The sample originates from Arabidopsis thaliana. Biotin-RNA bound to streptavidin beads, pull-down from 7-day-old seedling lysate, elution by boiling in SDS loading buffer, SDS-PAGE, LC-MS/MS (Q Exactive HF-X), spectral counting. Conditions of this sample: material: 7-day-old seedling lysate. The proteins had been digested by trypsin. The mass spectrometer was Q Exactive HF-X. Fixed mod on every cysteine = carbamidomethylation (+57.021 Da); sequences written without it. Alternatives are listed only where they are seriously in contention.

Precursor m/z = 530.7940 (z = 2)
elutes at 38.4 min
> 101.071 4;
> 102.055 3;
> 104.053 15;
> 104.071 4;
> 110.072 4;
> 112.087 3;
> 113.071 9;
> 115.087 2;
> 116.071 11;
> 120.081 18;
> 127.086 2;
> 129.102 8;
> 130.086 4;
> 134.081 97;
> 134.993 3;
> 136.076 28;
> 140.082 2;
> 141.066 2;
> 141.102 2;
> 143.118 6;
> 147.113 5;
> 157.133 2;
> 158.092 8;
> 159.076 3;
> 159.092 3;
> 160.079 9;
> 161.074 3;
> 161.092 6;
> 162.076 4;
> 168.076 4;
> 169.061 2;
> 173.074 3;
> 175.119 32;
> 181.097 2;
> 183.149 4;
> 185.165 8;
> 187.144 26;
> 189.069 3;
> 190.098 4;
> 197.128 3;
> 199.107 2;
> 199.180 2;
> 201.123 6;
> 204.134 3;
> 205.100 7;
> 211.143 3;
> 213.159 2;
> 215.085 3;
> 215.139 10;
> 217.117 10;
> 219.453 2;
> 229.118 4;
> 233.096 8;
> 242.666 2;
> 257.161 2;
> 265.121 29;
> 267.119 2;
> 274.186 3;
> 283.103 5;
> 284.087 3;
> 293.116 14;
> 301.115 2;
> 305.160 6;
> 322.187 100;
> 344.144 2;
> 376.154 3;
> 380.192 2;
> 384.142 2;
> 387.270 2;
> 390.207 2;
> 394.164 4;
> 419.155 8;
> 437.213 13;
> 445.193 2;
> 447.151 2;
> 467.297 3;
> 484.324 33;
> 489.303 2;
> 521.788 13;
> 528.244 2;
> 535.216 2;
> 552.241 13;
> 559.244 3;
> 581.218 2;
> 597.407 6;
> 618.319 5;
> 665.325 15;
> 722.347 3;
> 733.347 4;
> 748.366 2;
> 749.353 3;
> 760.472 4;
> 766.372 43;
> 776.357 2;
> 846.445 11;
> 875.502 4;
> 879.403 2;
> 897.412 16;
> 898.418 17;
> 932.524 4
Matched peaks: y1 +R (175.119); y2 +V (274.186); y3 +I (387.270); y4 +P (484.324); y4 2+ (242.666); y5 +L (597.407); y6 +Y (760.472); y7 +D (875.502); y8 +G (932.524); b3 +QGD (301.115); y2-NH3 (257.161); y4-NH3 (467.297); b2-H2O (168.076); b2-NH3 (169.061); b3-H2O (283.103); b3-NH3 (284.087); b4-NH3 (447.151); b5-H2O (559.244); a1 (101.071); a2 (158.092); parent-H2O 2+ (521.788); imm R-NH3 (112.087); imm Y (136.076)
Sequence: QGDYLPIVR [almost certain, 99%]
Modifications: none | Molecular formula: C48H77N13O14 | Theoretical neutral mass: 1059.5713 Da | Backbone bonds with an ion: 8 of 8 | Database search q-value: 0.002 | Residues whose order the peaks leave open: none